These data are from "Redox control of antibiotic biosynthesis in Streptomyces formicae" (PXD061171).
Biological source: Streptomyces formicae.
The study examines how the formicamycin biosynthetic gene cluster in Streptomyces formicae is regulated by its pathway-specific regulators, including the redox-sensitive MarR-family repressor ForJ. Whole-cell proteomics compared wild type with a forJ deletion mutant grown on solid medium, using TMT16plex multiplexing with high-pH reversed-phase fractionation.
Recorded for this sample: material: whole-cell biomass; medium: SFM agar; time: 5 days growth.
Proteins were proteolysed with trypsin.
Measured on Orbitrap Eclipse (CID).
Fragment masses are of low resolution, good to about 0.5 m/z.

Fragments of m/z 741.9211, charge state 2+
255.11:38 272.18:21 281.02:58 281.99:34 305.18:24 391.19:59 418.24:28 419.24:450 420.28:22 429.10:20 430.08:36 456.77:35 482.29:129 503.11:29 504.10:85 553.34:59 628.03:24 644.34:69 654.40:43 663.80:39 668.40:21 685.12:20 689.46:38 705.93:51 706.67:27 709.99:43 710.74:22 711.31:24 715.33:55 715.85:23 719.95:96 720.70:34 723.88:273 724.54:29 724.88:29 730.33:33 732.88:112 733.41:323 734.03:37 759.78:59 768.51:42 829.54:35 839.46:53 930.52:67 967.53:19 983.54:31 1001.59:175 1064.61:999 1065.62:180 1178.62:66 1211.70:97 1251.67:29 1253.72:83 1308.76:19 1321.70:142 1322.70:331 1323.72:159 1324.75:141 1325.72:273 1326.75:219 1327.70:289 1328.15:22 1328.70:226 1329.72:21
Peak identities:
mz,ion
255.11,y2-NH3
272.18,y2
391.19,a1
419.24,b1
482.29,y4
553.34,y5
644.34,b3
654.40,y6
715.33,b4
733.41,p-H2O++
768.51,y7
829.54,b5
839.46,y8
930.52,b6
967.53,y9
983.54,b7-H2O
1001.59,b7
1064.61,y10
1065.62,y10 M+1
1211.70,b9
1308.76,b10
Call: (tmtpro)-NPQANTAPLPR (99%)
Modified residues: a TMTpro tag on the N-terminus; Formula: C58[13C]7H108N18[15N]2O19; Monoisotopic mass: 1481.8275 Da; Precursor mass error: +0.1 ppm; Share of listed intensity explained: 47%; Protein's organism: Streptomyces formicae